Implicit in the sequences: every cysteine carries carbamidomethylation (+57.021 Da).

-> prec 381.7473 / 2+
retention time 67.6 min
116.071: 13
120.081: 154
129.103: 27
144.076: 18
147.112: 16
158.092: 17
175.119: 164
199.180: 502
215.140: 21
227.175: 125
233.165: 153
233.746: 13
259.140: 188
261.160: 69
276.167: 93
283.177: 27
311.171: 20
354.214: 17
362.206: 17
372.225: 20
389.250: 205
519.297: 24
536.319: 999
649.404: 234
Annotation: 536.319 (y5) | 199.180 (a2) | 649.404 (y6) | 389.250 (y4) | 120.081 (imm F) | 233.165 (int(IF-CO)) | 227.175 (b2) | 261.160 (int(IF)) | 129.103 (y1-H2O) | 519.297 (y5-NH3) | 372.225 (y4-NH3) | 147.112 (y1)
Peptide candidates:
1) LIFGGKK (98%)
Mods: none | Error: +0.1 ppm | Explained intensity: 81% | Cleavages seen: 4 of 6 | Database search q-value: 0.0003 | Measured neutral mass: 761.480 Da | Order taken from the database: G4-K6

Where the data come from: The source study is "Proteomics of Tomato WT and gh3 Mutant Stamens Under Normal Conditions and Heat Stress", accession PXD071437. The sample originates from Solanum lycopersicum. Sample conditions: strain: Micro-Tom; material: stamens from 10 mm floral buds. Proteins were subjected to digestion with trypsin. Source instrument: Q Exactive.